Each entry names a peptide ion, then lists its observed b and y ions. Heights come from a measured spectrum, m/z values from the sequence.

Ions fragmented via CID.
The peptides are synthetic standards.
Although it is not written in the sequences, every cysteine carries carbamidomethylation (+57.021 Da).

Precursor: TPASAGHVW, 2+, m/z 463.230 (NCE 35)
199.108 = 14% b(2)+
205.097 = 41% y(1)+
270.145 = 12% b(3)+
285.145 = 4% y(5)++
304.166 = 16% y(2)+
311.651 = 18% b(7)++
357.177 = 8% b(4)+
361.185 = 100% b(8)++
364.180 = 8% y(7)++
412.706 = 50% y(8)++
428.214 = 12% b(5)+
441.224 = 30% y(3)+
485.235 = 4% b(6)+
498.246 = 11% y(4)+
569.283 = 24% y(5)+
622.294 = 17% b(7)+
656.315 = 25% y(6)+
721.363 = 32% b(8)+
727.352 = 32% y(7)+
824.405 = 2% y(8)+

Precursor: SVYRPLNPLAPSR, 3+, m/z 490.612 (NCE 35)
175.119 = 1% y(1)+
180.106 = 1% y(3)++
187.108 = 8% b(2)+
215.624 = 1% y(4)++
262.151 = 1% y(2)+
272.166 = 1% y(5)++
302.166 = 1% b(5)++
320.692 = 33% y(6)++
350.171 = 1% b(3)+
359.204 = 19% y(3)+
377.714 = 2% y(7)++
415.730 = 14% b(7)++
430.241 = 32% y(4)+
434.256 = 1% y(8)++
464.256 = 42% b(8)++
482.782 = 1% y(9)++
520.798 = 13% b(9)++
543.325 = 3% y(5)+
556.317 = 21% b(10)++
560.833 = 2% y(10)++
603.325 = 1% b(5)+
640.378 = 12% y(6)+
642.365 = 100% y(11)++
648.359 = 1% b(12)++
691.899 = 1% y(12)++
716.409 = 2% b(6)+
754.421 = 1% y(7)+
830.452 = 14% b(7)+
867.505 = 1% y(8)+
927.505 = 1% b(8)+
964.557 = 1% y(9)+
1040.589 = 1% b(9)+
1111.626 = 1% b(10)+

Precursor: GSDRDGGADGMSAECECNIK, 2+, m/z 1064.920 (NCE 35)
374.240 = 3% y(3)+
416.189 = 4% b(4)+
510.196 = 2% b(11)++
531.216 = 22% b(5)+
534.270 = 9% y(4)+
588.237 = 1% b(6)+
589.231 = 2% b(13)++
621.252 = 3% y(10)++
645.259 = 3% b(7)+
649.762 = 3% y(11)++
663.313 = 3% y(5)+
707.276 = 2% y(12)++
716.296 = 6% b(8)+
733.767 = 4% b(15)++
771.305 = 1% y(14)++
823.344 = 17% y(6)+
831.323 = 100% b(9)+
857.329 = 1% y(16)++
878.304 = 3% b(17)++
888.344 = 5% b(10)+
935.325 = 34% b(18)++
935.380 = 34% y(17)++
952.386 = 11% y(7)+
991.867 = 9% b(19)++
992.893 = 12% y(18)++
1019.385 = 33% b(11)+
1106.417 = 6% b(12)+
1110.455 = 12% y(9)+
1177.454 = 7% b(13)+
1241.496 = 4% y(10)+
1298.517 = 86% y(11)+
1306.496 = 22% b(14)+
1413.544 = 3% y(12)+
1466.527 = 2% b(15)+
1484.581 = 1% y(13)+
1595.570 = 8% b(16)+
1598.624 = 27% y(15)+
1713.651 = 1% y(16)+
1755.600 = 4% b(17)+
1869.643 = 3% b(18)+
1869.752 = 3% y(17)+

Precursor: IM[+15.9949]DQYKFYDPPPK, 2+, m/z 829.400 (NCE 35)
244.166 = 1% y(2)+
261.127 = 1% b(2)+
341.218 = 8% y(3)+
376.154 = 1% b(3)+
398.189 = 1% b(6)++
432.219 = 1% y(7)++
438.271 = 67% y(4)+
496.266 = 1% y(8)++
504.212 = 1% b(4)+
553.255 = 1% b(8)++
553.298 = 1% y(5)+
659.295 = 1% b(10)++
667.276 = 1% b(5)+
699.340 = 1% y(11)++
707.821 = 1% b(11)++
716.361 = 2% y(6)+
756.347 = 1% b(12)++
795.371 = 2% b(6)+
863.430 = 1% y(7)+
942.439 = 1% b(7)+
991.525 = 1% y(8)+
1105.502 = 4% b(8)+
1154.588 = 1% y(9)+
1220.529 = 100% b(9)+
1282.647 = 1% y(10)+
1317.582 = 1% b(10)+
1397.674 = 1% y(11)+
1414.635 = 1% b(11)+
1511.688 = 1% b(12)+

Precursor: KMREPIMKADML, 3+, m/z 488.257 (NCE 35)
208.626 = 1% b(3)++
260.143 = 4% b(2)+
263.142 = 7% y(2)+
273.147 = 5% b(4)++
289.154 = 1% y(5)++
321.673 = 2% b(5)++
354.675 = 2% y(6)++
378.169 = 15% y(3)+
378.215 = 15% b(6)++
411.217 = 1% y(7)++
416.244 = 3% b(3)+
443.736 = 7% b(7)++
449.206 = 2% y(4)+
459.743 = 11% y(8)++
507.783 = 4% b(8)++
524.264 = 1% y(9)++
543.302 = 7% b(9)++
545.286 = 6% b(4)+
577.301 = 9% y(5)+
600.815 = 23% b(10)++
602.315 = 17% y(10)++
642.339 = 3% b(5)+
666.335 = 100% b(11)++
667.835 = 71% y(11)++
708.342 = 21% y(6)+
755.423 = 2% b(6)+
821.426 = 1% y(7)+
886.464 = 3% b(7)+
918.479 = 6% y(8)+
1014.559 = 1% b(8)+
1047.521 = 1% y(9)+
1085.596 = 1% b(9)+
1200.623 = 1% b(10)+
1203.622 = 1% y(10)+

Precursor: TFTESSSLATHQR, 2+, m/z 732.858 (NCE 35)
249.123 = 6% b(2)+
303.178 = 17% y(2)+
350.171 = 5% b(3)+
406.722 = 1% y(7)++
440.236 = 34% y(3)+
450.238 = 1% y(8)++
479.214 = 4% b(4)+
493.754 = 12% y(9)++
541.284 = 73% y(4)+
558.276 = 15% y(10)++
566.246 = 3% b(5)+
581.772 = 3% b(11)++
608.799 = 100% y(11)++
612.321 = 90% y(5)+
645.802 = 1% b(12)++
653.278 = 2% b(6)+
682.334 = 11% y(12)++
725.405 = 37% y(6)+
740.310 = 1% b(7)+
812.437 = 47% y(7)+
853.394 = 6% b(8)+
899.469 = 57% y(8)+
924.431 = 7% b(9)+
986.501 = 69% y(9)+
1025.479 = 4% b(10)+
1115.544 = 25% y(10)+
1162.537 = 16% b(11)+
1216.592 = 30% y(11)+
1290.596 = 11% b(12)+

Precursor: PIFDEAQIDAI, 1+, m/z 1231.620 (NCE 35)
358.213 = 1% b(3)+
431.250 = 1% y(4)+
473.239 = 25% b(4)+
559.309 = 2% y(5)+
602.282 = 15% b(5)+
630.346 = 2% y(6)+
673.319 = 20% b(6)+
759.388 = 2% y(7)+
801.378 = 70% b(7)+
874.415 = 1% y(8)+
914.462 = 100% b(8)+
1021.484 = 5% y(9)+
1029.489 = 88% b(9)+
1100.526 = 95% b(10)+
1134.568 = 1% y(10)+

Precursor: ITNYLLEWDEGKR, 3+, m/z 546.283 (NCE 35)
175.119 = 1% y(1)+
215.139 = 21% b(2)+
245.143 = 1% y(4)++
302.656 = 1% y(5)++
303.214 = 1% y(2)+
329.182 = 3% b(3)+
360.235 = 1% y(3)+
489.278 = 4% y(4)+
492.245 = 6% b(4)+
516.759 = 9% y(8)++
604.305 = 2% y(5)+
605.329 = 4% b(5)+
654.833 = 21% y(10)++
711.854 = 6% y(11)++
718.413 = 2% b(6)+
731.864 = 1% b(12)++
762.378 = 100% y(12)++
790.384 = 3% y(6)+
847.456 = 1% b(7)+
919.427 = 3% y(7)+
1032.511 = 2% y(8)+
1033.535 = 1% b(8)+
1145.595 = 1% y(9)+
1148.562 = 1% b(9)+
1277.605 = 1% b(10)+
1308.658 = 1% y(10)+

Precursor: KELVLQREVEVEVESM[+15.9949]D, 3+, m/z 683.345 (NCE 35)
258.145 = 1% b(2)+
281.080 = 7% y(2)+
292.194 = 1% b(5)++
356.224 = 1% b(6)++
368.112 = 15% y(3)+
371.229 = 1% b(3)+
434.274 = 1% b(7)++
470.297 = 2% b(4)+
497.155 = 7% y(4)+
498.795 = 2% b(8)++
548.330 = 7% b(9)++
583.381 = 2% b(5)+
596.223 = 8% y(5)+
612.851 = 9% b(10)++
662.385 = 51% b(11)++
669.298 = 4% y(11)++
711.440 = 2% b(6)+
725.266 = 6% y(6)+
726.906 = 36% b(12)++
733.327 = 1% y(12)++
776.441 = 65% b(13)++
824.334 = 3% y(7)+
839.404 = 1% y(14)++
840.962 = 100% b(14)++
867.541 = 3% b(7)+
884.478 = 34% b(15)++
953.377 = 3% y(8)+
957.996 = 21% b(16)++
960.467 = 4% y(16)++
996.584 = 1% b(8)+
1052.445 = 1% y(9)+
1095.652 = 1% b(9)+
1181.488 = 1% y(10)+
1224.695 = 1% b(10)+
1323.763 = 1% b(11)+
1452.806 = 1% b(12)+

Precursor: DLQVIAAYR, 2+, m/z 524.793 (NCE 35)
175.119 = 5% y(1)+
229.118 = 14% b(2)+
297.174 = 1% y(5)++
338.182 = 44% y(2)+
357.177 = 39% b(3)+
409.219 = 57% y(3)+
410.737 = 61% y(7)++
456.245 = 78% b(4)+
467.279 = 2% y(8)++
480.257 = 91% y(4)+
569.329 = 63% b(5)+
593.341 = 100% y(5)+
640.366 = 47% b(6)+
692.409 = 72% y(6)+
711.404 = 35% b(7)+
820.468 = 26% y(7)+
874.467 = 11% b(8)+

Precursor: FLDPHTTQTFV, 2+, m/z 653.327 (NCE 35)
261.160 = 8% b(2)+
265.155 = 10% y(2)+
356.177 = 1% b(6)++
366.202 = 5% y(3)+
376.187 = 17% b(3)+
417.211 = 1% y(7)++
465.738 = 1% y(8)++
470.730 = 1% b(8)++
494.261 = 3% y(4)+
521.254 = 8% b(9)++
523.251 = 8% y(9)++
594.788 = 100% b(10)++
595.309 = 39% y(5)+
610.298 = 6% b(5)+
696.356 = 2% y(6)+
711.346 = 4% b(6)+
812.394 = 3% b(7)+
833.415 = 2% y(7)+
930.468 = 24% y(8)+
940.452 = 14% b(8)+
1041.500 = 18% b(9)+
1045.495 = 21% y(9)+
1158.579 = 1% y(10)+
1188.568 = 3% b(10)+

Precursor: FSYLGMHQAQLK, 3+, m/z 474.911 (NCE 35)
147.113 = 1% y(1)+
230.150 = 1% y(4)++
235.108 = 9% b(2)+
260.197 = 1% y(2)+
294.179 = 1% y(5)++
362.709 = 2% y(6)++
388.255 = 1% y(3)+
398.171 = 2% b(3)+
428.229 = 2% y(7)++
456.740 = 57% y(8)++
459.293 = 2% y(4)+
511.255 = 1% b(4)+
513.282 = 19% y(9)++
518.239 = 1% b(9)++
568.277 = 1% b(5)+
582.269 = 1% b(10)++
587.351 = 2% y(5)+
594.813 = 100% y(10)++
638.329 = 44% y(11)++
638.811 = 44% b(11)++
699.317 = 1% b(6)+
724.410 = 1% y(6)+
836.376 = 1% b(7)+
855.451 = 1% y(7)+
912.472 = 1% y(8)+
964.435 = 1% b(8)+
1025.556 = 1% y(9)+
1035.472 = 1% b(9)+
1163.530 = 1% b(10)+

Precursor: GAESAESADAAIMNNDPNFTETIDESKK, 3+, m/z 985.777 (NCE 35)
345.140 = 4% b(4)+
360.200 = 1% y(6)++
362.240 = 2% y(3)+
416.178 = 6% b(5)+
475.245 = 4% y(8)++
491.282 = 2% y(4)+
525.769 = 9% y(9)++
545.220 = 8% b(6)+
599.304 = 8% y(10)++
606.309 = 7% y(5)+
632.252 = 7% b(7)+
656.325 = 4% y(11)++
703.289 = 6% b(8)+
704.851 = 58% y(12)++
719.393 = 7% y(6)+
762.365 = 10% y(13)++
818.316 = 9% b(9)+
819.386 = 22% y(14)++
820.441 = 8% y(7)+
876.408 = 30% y(15)++
889.353 = 16% b(10)+
941.928 = 25% y(16)++
949.484 = 8% y(8)+
960.391 = 18% b(11)+
998.470 = 27% y(17)++
1033.989 = 11% y(18)++
1050.531 = 9% y(9)+
1069.507 = 22% y(19)++
1073.475 = 15% b(12)+
1127.021 = 55% y(20)++
1162.539 = 55% y(21)++
1197.600 = 6% y(10)+
1204.515 = 12% b(13)+
1206.055 = 35% y(22)++
1270.577 = 100% y(23)++
1306.095 = 11% y(24)++
1311.643 = 1% y(11)+
1318.558 = 2% b(14)+
1349.611 = 40% y(25)++
1405.109 = 5% b(27)++
1408.695 = 13% y(12)+
1414.132 = 5% y(26)++
1432.601 = 4% b(15)+
1449.651 = 2% y(27)++
1523.722 = 1% y(13)+
1547.628 = 11% b(16)+
1758.724 = 1% b(18)+
1905.792 = 1% b(19)+

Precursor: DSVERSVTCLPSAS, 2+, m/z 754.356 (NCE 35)
264.119 = 1% y(3)+
302.135 = 1% b(3)+
361.172 = 42% y(4)+
387.193 = 1% b(7)++
431.177 = 1% b(4)+
474.256 = 16% y(5)+
517.732 = 1% b(9)++
539.271 = 1% y(10)++
574.274 = 7% b(10)++
587.278 = 4% b(5)+
603.793 = 1% y(11)++
622.801 = 5% b(11)++
634.286 = 8% y(6)+
653.327 = 2% y(12)++
666.317 = 10% b(12)++
674.310 = 2% b(6)+
696.843 = 4% y(13)++
701.835 = 28% b(13)++
735.334 = 17% y(7)+
773.379 = 20% b(7)+
834.403 = 1% y(8)+
874.427 = 17% b(8)+
921.435 = 2% y(9)+
1034.457 = 21% b(9)+
1077.536 = 2% y(10)+
1147.541 = 100% b(10)+
1206.578 = 1% y(11)+
1244.594 = 1% b(11)+
1305.647 = 1% y(12)+
1331.626 = 1% b(12)+
1392.679 = 1% y(13)+
1402.663 = 1% b(13)+